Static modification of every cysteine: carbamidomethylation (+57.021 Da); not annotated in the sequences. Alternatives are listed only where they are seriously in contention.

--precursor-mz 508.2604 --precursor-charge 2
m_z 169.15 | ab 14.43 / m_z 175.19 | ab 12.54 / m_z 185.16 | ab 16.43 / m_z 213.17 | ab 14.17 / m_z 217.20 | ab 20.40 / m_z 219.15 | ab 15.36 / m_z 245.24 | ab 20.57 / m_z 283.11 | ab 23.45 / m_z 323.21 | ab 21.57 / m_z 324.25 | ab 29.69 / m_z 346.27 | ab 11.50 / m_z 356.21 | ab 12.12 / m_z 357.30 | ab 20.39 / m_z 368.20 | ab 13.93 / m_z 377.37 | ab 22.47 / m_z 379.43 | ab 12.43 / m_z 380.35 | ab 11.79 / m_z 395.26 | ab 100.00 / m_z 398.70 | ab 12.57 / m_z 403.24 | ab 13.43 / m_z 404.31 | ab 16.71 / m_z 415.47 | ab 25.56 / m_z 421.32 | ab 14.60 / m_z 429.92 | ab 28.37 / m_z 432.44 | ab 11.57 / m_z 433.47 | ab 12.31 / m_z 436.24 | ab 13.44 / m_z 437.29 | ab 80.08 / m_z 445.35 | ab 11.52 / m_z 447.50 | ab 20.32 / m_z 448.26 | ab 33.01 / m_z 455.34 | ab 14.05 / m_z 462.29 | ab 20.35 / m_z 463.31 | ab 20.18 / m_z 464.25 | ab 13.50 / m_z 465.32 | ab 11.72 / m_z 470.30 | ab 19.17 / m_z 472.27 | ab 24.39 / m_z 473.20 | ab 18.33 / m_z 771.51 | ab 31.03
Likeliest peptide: LMTEAIGDR[Label:13C(6)15N(4)]
Reliability: 98%
Runners-up: none
PTMs: a heavy SILAC label on R9 | Molecular formula: C35[13C]6H72N8[15N]4O15S | Monoisotopic mass: 1014.5043 Da | Precursor error: +1.9 ppm | Matched intensity: 16% | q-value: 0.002 | Observed mass: 1014.506 Da
Fragment matches: 185.16 [y1] | 357.30 [y3] | 470.30 [y4] | 771.51 [y7] | 245.24 [b2] | 346.27 [b3] | 217.20 [a2]

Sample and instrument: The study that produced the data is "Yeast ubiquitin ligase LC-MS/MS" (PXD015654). Species of origin: Saccharomyces cerevisiae. Experimental condition: material: cells; medium: synthetic complete medium (SILAC light/heavy); time: early logarithmic phase. Cleavage enzyme: trypsin. Instrument: LTQ Orbitrap Velos (fragmentation by CID). Fragment masses are of low resolution, good to about 0.5 m/z.